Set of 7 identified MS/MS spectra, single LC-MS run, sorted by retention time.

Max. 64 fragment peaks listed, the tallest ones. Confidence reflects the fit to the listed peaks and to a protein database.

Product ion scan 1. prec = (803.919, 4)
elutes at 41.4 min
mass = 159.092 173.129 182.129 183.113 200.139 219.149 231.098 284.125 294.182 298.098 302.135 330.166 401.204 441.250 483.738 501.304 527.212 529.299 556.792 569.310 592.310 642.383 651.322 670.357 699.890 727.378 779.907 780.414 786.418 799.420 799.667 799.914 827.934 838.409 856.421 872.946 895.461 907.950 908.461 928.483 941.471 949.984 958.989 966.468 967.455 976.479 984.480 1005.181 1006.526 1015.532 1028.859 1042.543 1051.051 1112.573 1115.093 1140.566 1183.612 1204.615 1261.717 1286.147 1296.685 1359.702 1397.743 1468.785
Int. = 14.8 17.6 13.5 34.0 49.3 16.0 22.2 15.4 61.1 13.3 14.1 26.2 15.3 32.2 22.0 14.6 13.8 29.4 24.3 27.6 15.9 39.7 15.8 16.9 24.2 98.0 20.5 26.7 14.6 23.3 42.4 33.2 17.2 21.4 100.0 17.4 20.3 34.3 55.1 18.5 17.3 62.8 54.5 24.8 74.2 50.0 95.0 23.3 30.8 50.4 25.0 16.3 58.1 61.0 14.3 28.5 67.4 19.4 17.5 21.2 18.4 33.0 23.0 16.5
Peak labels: 159.092 = immonium W, 182.129 = b2-H2O, 183.113 = b2-NH3, 200.139 = b2, 231.098 = internal TE, 284.125 = internal ATE-H2O, 294.182 = y2, 298.098 = internal HC(cam), 302.135 = internal ATE, 330.166 = internal TEV, 401.204 = internal ATEV, 441.250 = y3, 483.738 = y9-H2O++, 501.304 = a5, 529.299 = b5, 556.792 = y10++, 569.310 = y5, 592.310 = y11++, 642.383 = b6, 651.322 = y17+++, 670.357 = y6, 699.890 = b12++, 727.378 = y7, 779.907 = b13++, 780.414 = b13++ 13C, 786.418 = b20+++, 799.420 = parent-H2O++++, 799.667 = parent-NH3++++, 799.914 = parent-NH3++++ 13C, 827.934 = y15++, 838.409 = y8-H2O, 856.421 = y8, 872.946 = b14++, 895.461 = y23+++, 907.950 = y16++, 908.461 = b15++, 928.483 = y24+++, 949.984 = b16-H2O++, 958.989 = b16++, 966.468 = y9-H2O, 967.455 = y9-NH3, 976.479 = y17++, 984.480 = y9, 1005.181 = y26+++, 1006.526 = b17-H2O++, 1015.532 = b17++, 1028.859 = y27+++, 1042.543 = b18-NH3++, 1051.051 = b18++, 1112.573 = y10, 1115.093 = b19++, 1140.566 = y20++, 1183.612 = y11, 1204.615 = y21++, 1261.717 = b11, 1286.147 = y22++, 1296.685 = y12, 1397.743 = y13, 1468.785 = y14
Assignment: KATEVIYKNTLHC(cam)WATIAKQEGTGAFFK
Est. probability: 99%
Order not shown by the fragments: T3-E4, N9-L11, G24-A25, F27-K28

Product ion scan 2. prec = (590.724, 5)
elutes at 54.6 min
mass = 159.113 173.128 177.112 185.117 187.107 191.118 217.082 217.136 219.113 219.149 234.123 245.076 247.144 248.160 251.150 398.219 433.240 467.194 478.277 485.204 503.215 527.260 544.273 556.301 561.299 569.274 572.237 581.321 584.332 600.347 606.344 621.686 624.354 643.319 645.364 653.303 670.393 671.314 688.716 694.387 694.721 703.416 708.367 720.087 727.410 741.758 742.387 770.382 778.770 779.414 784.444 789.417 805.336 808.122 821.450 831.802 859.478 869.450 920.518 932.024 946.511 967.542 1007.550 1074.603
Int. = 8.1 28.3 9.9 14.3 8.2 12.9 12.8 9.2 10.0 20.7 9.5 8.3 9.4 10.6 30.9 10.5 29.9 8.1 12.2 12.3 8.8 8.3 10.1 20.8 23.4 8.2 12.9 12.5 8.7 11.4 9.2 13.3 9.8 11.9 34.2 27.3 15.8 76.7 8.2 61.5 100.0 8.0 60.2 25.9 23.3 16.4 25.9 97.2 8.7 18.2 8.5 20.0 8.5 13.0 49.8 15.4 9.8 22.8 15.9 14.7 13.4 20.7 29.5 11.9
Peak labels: 159.113 = internal SV-CO, 187.107 = internal SV, 191.118 = internal FA-CO, 217.082 = internal ES, 219.113 = internal FA, 219.149 = internal VF-CO, 247.144 = internal VF, 248.160 = y2, 251.150 = b2, 398.219 = b3, 433.240 = y4, 527.260 = b4, 561.299 = y5, 621.686 = y17+++, 643.319 = a6, 645.364 = y18+++, 653.303 = b6-H2O, 671.314 = b6, 694.387 = y19+++, 694.721 = y19+++ 13C, 708.367 = y6, 727.410 = y20+++, 742.387 = a7, 770.382 = b7, 821.450 = y7, 869.450 = b8, 920.518 = y8, 932.024 = y17++, 967.542 = y18++, 1007.550 = y9
Assignment: LHFESGVVFANGIRSISKSVLFQGQTK
Est. probability: 99%
Order not shown by the fragments: L1-H2, S5-G6, N11-K18, G24-Q25, T26-K27

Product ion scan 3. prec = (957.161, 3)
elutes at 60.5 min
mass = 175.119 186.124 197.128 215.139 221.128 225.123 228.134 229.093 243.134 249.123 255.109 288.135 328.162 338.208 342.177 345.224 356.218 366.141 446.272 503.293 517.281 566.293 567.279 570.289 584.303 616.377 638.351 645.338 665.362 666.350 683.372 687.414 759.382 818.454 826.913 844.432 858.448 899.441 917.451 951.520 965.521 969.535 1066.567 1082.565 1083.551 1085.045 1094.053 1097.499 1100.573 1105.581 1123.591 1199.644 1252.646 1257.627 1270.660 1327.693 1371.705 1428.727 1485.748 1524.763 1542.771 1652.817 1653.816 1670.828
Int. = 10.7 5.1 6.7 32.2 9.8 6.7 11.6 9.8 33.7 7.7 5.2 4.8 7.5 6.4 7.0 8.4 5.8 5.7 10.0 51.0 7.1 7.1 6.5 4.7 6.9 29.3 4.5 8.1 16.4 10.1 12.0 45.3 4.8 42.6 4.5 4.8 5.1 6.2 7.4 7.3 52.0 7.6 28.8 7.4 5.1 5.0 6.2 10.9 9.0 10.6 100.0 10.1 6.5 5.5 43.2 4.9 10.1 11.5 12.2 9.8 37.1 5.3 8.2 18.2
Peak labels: 175.119 = y1, 186.124 = internal GK, 215.139 = a2, 221.128 = internal TF-CO, 225.123 = b2-H2O, 228.134 = internal IN, 229.093 = internal NN, 243.134 = b2, 249.123 = internal TF, 328.162 = internal NNV, 338.208 = b3-H2O, 342.177 = internal INN, 345.224 = y3, 356.218 = b3, 446.272 = y4, 503.293 = y5, 566.293 = b5-H2O, 567.279 = b5-NH3, 584.303 = b5, 616.377 = y6, 665.362 = b6-H2O, 666.350 = b6-NH3, 683.372 = b6, 687.414 = y7, 818.454 = y8, 826.913 = y17-H2O++, 951.520 = b9-H2O, 965.521 = y9, 969.535 = b9, 1066.567 = y10, 1082.565 = b10-H2O, 1083.551 = b10-NH3, 1085.045 = y22-H2O++, 1094.053 = y22++, 1100.573 = b10, 1105.581 = y11-H2O, 1123.591 = y11, 1199.644 = b11, 1252.646 = y12-H2O, 1257.627 = y25++, 1270.660 = y12, 1327.693 = b12, 1371.705 = y13, 1428.727 = y14, 1485.748 = y15, 1524.763 = y16-H2O, 1542.771 = y16, 1652.817 = y17-H2O, 1653.816 = y17-NH3, 1670.828 = y17
Assignment: ELINNVGKTMVQGGGTFGTFMAIGTGIR
Est. probability: 99%
Order not shown by the fragments: E1-L2, G7-T9, G26-I27

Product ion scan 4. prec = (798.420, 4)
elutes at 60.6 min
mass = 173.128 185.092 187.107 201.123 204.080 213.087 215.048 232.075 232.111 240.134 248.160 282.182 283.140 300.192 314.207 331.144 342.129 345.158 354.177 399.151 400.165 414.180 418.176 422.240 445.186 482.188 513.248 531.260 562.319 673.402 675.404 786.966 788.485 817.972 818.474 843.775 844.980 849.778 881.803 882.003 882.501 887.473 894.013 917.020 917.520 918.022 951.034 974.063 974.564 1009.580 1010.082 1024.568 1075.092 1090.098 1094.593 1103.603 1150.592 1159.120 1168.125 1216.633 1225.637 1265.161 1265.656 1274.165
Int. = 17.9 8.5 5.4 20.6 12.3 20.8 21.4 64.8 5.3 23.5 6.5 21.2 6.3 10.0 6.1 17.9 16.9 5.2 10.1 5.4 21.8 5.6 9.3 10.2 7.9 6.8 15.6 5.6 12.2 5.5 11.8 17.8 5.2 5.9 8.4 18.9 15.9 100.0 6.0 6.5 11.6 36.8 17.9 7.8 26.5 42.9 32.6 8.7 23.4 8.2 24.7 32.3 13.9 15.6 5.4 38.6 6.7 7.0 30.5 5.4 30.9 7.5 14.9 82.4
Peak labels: 185.092 = internal PD-CO, 187.107 = internal VS, 201.123 = y4-NH3++, 204.080 = a2, 213.087 = internal PD, 232.075 = b2, 248.160 = y2, 282.182 = internal VSI-H2O, 300.192 = internal VSI, 314.207 = internal SIL, 331.144 = b3, 342.129 = internal PDE, 399.151 = internal PDEG, 400.165 = b4-H2O, 418.176 = b4, 513.248 = b5-H2O, 531.260 = b5, 562.319 = y6, 673.402 = y12++, 675.404 = y7, 786.966 = y14++, 788.485 = y8, 849.778 = y23+++, 887.473 = y24+++, 894.013 = y16++, 951.034 = y17++, 1024.568 = y18++, 1075.092 = y19++, 1094.593 = y20-H2O++, 1103.603 = y20++, 1159.120 = y21-H2O++, 1168.125 = y21++, 1216.633 = y22-H2O++, 1225.637 = y22++, 1265.161 = y23-H2O++, 1265.656 = y23-NH3++, 1274.165 = y23++
Assignment: AC(cam)VSILPDEGTFNVDNIRIC(cam)KILGSGLTK
Est. probability: 99%
Order not shown by the fragments: A1-C2, V14-D15, N16-I17, R18-K21, G24-L27, T28-K29

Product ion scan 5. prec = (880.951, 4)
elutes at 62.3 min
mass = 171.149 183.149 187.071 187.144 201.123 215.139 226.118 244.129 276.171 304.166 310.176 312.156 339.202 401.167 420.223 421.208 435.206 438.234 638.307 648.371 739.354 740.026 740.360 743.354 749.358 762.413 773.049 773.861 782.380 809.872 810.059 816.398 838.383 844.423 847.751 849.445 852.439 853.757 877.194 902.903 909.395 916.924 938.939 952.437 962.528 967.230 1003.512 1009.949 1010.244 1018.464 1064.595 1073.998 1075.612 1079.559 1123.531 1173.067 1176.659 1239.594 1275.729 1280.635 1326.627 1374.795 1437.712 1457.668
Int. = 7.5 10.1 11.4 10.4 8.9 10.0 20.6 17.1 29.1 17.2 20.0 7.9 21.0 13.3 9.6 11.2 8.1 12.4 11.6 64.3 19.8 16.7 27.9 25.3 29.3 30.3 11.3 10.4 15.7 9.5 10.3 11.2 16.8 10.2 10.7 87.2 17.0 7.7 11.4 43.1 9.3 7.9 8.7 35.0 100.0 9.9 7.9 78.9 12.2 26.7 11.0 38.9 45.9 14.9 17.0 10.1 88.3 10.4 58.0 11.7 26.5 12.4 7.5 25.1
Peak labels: 187.071 = b2, 187.144 = internal LT-CO, 201.123 = internal VT, 215.139 = internal LT, 244.129 = internal DK, 310.176 = y2, 339.202 = internal PLQ, 401.167 = b4, 420.223 = y3-H2O, 421.208 = y3-NH3, 438.234 = y3, 648.371 = y5, 749.358 = b20+++, 762.413 = y6, 773.861 = b14++, 782.380 = b21+++, 838.383 = b15++, 849.445 = y7, 853.757 = b23+++, 902.903 = b16++, 952.437 = b17++, 962.528 = y8, 1009.949 = b18++, 1073.998 = b19++, 1075.612 = y9, 1123.531 = b20++, 1173.067 = b21++, 1176.659 = y10, 1275.729 = y11, 1374.795 = y12
Assignment: ADVDLTKRAGEC(cam)TEEEVDKVVTIISNPLQYK
Est. probability: 99%
Order not shown by the fragments: A1-D2, V3-D4, L5-E14, P27-L28, Y30-K31

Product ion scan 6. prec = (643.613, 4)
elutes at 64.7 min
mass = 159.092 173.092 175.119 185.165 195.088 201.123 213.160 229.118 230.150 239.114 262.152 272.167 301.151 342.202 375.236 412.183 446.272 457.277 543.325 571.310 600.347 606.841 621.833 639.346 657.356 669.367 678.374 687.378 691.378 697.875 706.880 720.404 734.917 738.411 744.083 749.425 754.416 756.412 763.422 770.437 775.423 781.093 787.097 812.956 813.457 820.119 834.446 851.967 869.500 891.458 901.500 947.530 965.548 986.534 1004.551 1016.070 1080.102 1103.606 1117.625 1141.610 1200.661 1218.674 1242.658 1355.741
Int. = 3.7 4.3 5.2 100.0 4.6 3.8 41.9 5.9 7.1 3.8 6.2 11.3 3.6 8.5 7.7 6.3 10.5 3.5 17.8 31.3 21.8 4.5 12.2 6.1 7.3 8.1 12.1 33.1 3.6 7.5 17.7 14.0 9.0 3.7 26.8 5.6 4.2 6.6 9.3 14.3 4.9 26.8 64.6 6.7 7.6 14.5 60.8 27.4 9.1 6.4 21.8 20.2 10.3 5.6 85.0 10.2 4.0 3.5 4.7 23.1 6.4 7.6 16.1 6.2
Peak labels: 173.092 = internal AT, 175.119 = y1, 185.165 = a2, 195.088 = internal HG, 201.123 = internal IS, 213.160 = b2, 229.118 = internal VE, 230.150 = internal TK, 239.114 = internal TH, 262.152 = y2, 272.167 = y5++, 301.151 = internal AGAT, 342.202 = b3, 375.236 = y3, 446.272 = y4, 543.325 = y5, 571.310 = y11++, 600.347 = y6, 621.833 = y12++, 669.367 = y7-H2O, 678.374 = y13++, 687.378 = y7, 720.404 = y21+++, 734.917 = y14++, 744.083 = y22+++, 770.437 = b8, 787.097 = y23+++, 812.956 = b16++, 813.457 = b16++ 13C, 820.119 = y24+++, 834.446 = y8, 851.967 = y16++, 869.500 = b9, 901.500 = y17++, 947.530 = y9, 965.548 = y18++, 1004.551 = y10, 1016.070 = y19++, 1080.102 = y21++, 1103.606 = b11, 1141.610 = y11, 1242.658 = y12, 1355.741 = y13
Assignment: LVEAGATKVYAILTHGIFSGPAISR
Est. probability: 99%
Order not shown by the fragments: G5-A6, Y10-A11

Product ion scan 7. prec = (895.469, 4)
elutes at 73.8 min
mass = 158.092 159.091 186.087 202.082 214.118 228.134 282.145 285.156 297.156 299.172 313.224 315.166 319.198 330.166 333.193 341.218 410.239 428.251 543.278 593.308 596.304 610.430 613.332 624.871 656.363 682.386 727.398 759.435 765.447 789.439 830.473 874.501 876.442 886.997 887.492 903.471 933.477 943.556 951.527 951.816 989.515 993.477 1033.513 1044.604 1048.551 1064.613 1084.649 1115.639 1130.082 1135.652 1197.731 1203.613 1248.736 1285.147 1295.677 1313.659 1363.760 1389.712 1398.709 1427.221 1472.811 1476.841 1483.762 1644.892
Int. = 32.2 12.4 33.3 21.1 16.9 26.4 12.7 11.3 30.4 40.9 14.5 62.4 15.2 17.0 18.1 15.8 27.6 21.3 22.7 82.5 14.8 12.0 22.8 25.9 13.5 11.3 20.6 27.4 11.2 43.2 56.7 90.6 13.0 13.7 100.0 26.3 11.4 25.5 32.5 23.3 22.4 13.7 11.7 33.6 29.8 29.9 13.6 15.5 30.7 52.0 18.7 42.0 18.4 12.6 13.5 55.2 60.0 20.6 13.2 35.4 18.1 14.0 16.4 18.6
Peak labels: 158.092 = a2, 159.091 = immonium W, 186.087 = b2, 228.134 = internal LGG, 282.145 = b3-NH3, 285.156 = internal GGIG, 297.156 = y4++, 299.172 = b3, 315.166 = internal LSN, 333.193 = y2, 341.218 = internal NLL, 428.251 = internal LSNL, 593.308 = y4, 596.304 = b6-NH3, 613.332 = b6, 903.471 = y7, 951.816 = y25+++, 989.515 = y26+++, 1048.551 = y18++, 1130.082 = y19++, 1203.613 = y20++, 1285.147 = y21++, 1295.677 = y10, 1313.659 = y22++, 1389.712 = y24-H2O++, 1398.709 = y24++, 1427.221 = y25++, 1483.762 = b14
Assignment: NALSNLLGGIGYFYGSSRVQSVYTKNPVPYWK
Est. probability: 90%
Order not shown by the fragments: N1-A2, S4-L6, G9-I10, G15-V22, Y23-K25, N26-V28, P29-Y30, W31-K32

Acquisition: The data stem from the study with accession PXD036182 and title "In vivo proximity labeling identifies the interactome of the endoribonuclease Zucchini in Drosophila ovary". The analysed material came from Drosophila melanogaster. TurboID proximity labeling in Drosophila ovaries was used to map the proximal proteome of the piRNA biogenesis endoribonuclease Zucchini (Zuc). Biotinylated peptides from ovaries expressing Zuc-TurboID were compared with a control TurboID construct, here a nuclear export signal (NES) TurboID. Conditions of this sample: material: ovary; genotype: transgenic Zucchini-TurboID; treatment: bait: Zucchini-TurboID; extract: streptavidin-enriched biotinylated peptides. The sample was digested using trypsin. Instrument: Orbitrap Eclipse; fragmentation: HCD.